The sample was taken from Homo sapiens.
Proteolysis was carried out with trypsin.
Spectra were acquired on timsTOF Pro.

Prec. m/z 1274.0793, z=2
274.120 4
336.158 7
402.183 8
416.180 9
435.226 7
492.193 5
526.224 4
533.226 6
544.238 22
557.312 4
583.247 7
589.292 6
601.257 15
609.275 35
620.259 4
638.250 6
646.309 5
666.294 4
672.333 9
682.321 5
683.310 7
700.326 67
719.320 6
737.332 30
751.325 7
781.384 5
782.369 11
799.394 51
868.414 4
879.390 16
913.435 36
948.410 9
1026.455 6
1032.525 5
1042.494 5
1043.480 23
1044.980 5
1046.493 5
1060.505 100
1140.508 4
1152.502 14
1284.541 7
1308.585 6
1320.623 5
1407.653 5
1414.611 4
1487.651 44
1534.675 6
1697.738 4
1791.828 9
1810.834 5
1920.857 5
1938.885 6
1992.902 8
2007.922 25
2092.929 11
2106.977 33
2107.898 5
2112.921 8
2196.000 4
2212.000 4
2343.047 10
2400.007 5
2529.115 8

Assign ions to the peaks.
- internal C[Propionamide]V, 274.120
- y3, 336.158
- internal QC[Propionamide]V, 402.183
- b4, 416.180
- y4, 435.226
- internal C[Propionamide]VMS, 492.193
- b5-H2O, 526.224
- b5, 544.238
- b6-H2O, 583.247
- b6, 601.257
- y5, 609.275
- internal PYDDF, 638.250
- a7, 672.333
- b7-H2O, 682.321
- b7, 700.326
- y6-H2O, 719.320
- y6, 737.332
- internal PYDDFI, 751.325
- b8-H2O, 781.384
- b8-NH3, 782.369
- b8, 799.394
- b9, 913.435
- b10-H2O, 1042.494
- b10-NH3, 1043.480
- b10, 1060.505
- b12, 1320.623
- y12, 1487.651
- b15, 1697.738
- b16, 1810.834
- b17-H2O, 1920.857
- b17, 1938.885
- b18, 2112.921
- b19, 2212.000
- b20, 2343.047

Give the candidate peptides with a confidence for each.
DTAQQGVVNFPYDDFIQC[Propionamide]VMSV
Est. probability: 0.99